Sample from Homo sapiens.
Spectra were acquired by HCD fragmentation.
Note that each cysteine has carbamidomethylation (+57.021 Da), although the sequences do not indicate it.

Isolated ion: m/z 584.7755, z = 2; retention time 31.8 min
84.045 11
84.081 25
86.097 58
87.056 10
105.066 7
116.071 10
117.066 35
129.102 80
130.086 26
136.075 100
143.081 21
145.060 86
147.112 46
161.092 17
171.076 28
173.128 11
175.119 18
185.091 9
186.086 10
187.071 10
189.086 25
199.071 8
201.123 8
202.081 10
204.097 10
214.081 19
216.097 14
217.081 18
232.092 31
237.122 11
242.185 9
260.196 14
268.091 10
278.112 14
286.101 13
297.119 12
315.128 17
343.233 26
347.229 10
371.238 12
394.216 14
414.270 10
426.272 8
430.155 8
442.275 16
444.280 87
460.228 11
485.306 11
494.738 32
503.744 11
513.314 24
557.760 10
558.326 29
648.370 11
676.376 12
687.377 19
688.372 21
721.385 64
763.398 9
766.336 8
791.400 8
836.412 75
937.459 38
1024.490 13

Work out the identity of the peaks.
y1: 147.112
y2: 260.196
y3: 347.229
y4: 444.280
y5: 558.326
y6: 721.385
y7: 836.412
y8: 937.459
y9: 1024.490
b2: 145.060
b3: 232.092
y1-18: 129.102
y1-17: 130.086
y2-18: 242.185
y4-18: 426.272
y8-18(2+): 460.228
y9-18(2+): 503.744
b3-18: 214.081
b4-18: 315.128
b5-18: 430.155
a2: 117.066
a3: 204.097
internal-ST-28: 161.092
internal-ST-18: 171.076
internal-SL-28: 173.128
internal-PS: 185.091
internal-ST: 189.086
internal-TN[Deamidated]-18: 199.071
internal-SL: 201.123
internal-TN[Deamidated]: 217.081
internal-YN: 278.112
imm. K-17: 84.081
imm. L/I: 86.097
imm. N: 87.056
imm. Y: 136.075

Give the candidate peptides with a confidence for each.
SGSTN[Deamidated]YNPSLK (confidence 99%)

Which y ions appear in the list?
y1, y2, y3, y4, y5, y6, y7, y8 and y9.